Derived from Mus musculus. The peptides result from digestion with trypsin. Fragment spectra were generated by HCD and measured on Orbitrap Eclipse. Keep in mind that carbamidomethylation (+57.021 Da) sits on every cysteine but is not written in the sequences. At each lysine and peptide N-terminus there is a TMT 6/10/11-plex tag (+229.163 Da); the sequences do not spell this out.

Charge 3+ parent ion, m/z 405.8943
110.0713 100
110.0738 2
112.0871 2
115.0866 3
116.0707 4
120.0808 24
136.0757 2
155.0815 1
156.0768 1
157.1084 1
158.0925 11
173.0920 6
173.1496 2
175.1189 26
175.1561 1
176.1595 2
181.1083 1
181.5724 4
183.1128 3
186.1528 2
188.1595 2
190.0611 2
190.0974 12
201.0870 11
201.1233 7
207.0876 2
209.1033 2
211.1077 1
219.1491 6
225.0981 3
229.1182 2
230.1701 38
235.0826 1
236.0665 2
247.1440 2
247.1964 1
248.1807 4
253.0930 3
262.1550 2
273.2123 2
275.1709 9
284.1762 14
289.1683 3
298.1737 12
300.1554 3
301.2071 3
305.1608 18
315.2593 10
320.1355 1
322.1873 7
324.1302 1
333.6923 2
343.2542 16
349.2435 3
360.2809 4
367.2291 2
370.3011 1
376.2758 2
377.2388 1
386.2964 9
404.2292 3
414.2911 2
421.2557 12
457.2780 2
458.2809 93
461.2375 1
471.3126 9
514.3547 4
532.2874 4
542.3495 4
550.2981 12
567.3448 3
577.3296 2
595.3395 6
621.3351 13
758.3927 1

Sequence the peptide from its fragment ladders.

From precursor m/z 405.8943 and charge 3+, the neutral mass comes to 1214.661 Da.

y ladder (C-terminus first), start = water + proton (19.018):
y1 175.1189: +156.1011 = R
y2 322.1873: +147.0684 = F
y3 421.2557: +99.0684 = V
y4 550.2981: +129.0424 = E
y5 621.3351: +71.0370 = A
y6 758.3927: +137.0576 = H
Going from the last y ion to the whole peptide (MH+): 457.28 = maybe D + L/I, or E + V, or M + P, after taking off the terminal +229.16; order not shown

Here is the b series, read from the N-terminus and starting from a proton (1.007):
b1 343.2542: +342.2469 = L/I with the terminal +229.16
b2 458.2809: +115.0267 = D
b3 595.3395: +137.0586 = H

Record: peptide LDHAEVFR, matched; mass 1214.661 Da, calculated. Caveat: nothing in these steps tells L from I.

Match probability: 99%
Ion assignments: 110.07 -> immonium H, 112.09 -> immonium R-NH3, 120.08 -> immonium F, 157.11 -> y1-H2O, 158.09 -> y1-NH3, 173.09 -> AE-CO internal, 175.12 -> y1, 181.11 -> HA-CO internal, 201.09 -> AE internal, 201.12 -> EV-CO internal, 209.10 -> HA internal, 211.11 -> EV-H2O internal, 219.15 -> VF-CO internal, 225.10 -> DH-CO internal, 229.12 -> EV internal, 230.17 -> cleaved tag, 247.14 -> VF internal, 253.09 -> DH internal, 289.17 -> b3-H2O^2, 298.17 -> b3^2, 300.16 -> AEV internal, 305.16 -> y2-NH3, 315.26 -> a1, 322.19 -> y2, 324.13 -> DHA internal, 333.69 -> b4^2, 343.25 -> b1, 404.23 -> y3-NH3, 421.26 -> y3, 458.28 -> b2, 532.29 -> y4-H2O, 550.30 -> y4, 567.34 -> a3, 577.33 -> b3-H2O, 595.34 -> b3, 621.34 -> y5, 758.39 -> y6